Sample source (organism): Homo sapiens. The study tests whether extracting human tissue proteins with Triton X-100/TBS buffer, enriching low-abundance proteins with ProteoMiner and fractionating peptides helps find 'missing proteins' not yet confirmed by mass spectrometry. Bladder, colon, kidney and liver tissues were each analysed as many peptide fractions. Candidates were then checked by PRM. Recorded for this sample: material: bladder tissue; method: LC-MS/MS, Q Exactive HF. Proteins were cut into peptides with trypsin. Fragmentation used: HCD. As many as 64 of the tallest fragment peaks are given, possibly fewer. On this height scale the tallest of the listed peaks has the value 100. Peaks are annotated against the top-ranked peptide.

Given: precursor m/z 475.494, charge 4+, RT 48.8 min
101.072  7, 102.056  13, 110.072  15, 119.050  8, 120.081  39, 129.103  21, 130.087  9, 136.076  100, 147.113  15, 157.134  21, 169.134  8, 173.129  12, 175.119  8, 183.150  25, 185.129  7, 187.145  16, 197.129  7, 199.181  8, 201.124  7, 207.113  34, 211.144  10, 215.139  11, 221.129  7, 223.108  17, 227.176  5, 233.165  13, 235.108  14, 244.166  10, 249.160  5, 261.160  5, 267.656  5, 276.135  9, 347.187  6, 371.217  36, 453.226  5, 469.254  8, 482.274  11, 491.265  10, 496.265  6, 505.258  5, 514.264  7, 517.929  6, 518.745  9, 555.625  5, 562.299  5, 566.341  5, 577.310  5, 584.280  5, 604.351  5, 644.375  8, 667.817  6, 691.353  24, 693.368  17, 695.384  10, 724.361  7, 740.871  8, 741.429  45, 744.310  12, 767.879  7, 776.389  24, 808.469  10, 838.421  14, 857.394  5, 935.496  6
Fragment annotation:
147.113,y1 +K
469.254,y4 +HNA
584.280,y5 +D
744.310,y6 +C(cam)
857.394,y7 +L
740.871,y13++
776.389,y14++ +A
517.929,y14+++
555.625,y15+++ +L
235.108,b2 +YA
129.103,y1-H2O
130.087,y1-NH3
201.124,y2-NH3
767.879,y14-NH3++
207.113,a2
102.056,E immonium
110.072,H immonium
136.076,Y immonium
Call: YALAGRPLAELC(cam)DHNAK, probability 99%
Mods: carbamidomethylation on C12; Theoretical neutral mass: 1897.9469 Da; Share of listed intensity explained: 37%; Source protein: GATOR2 complex protein WDR24 (WDR24, Q96S15); Protein's organism: Homo sapiens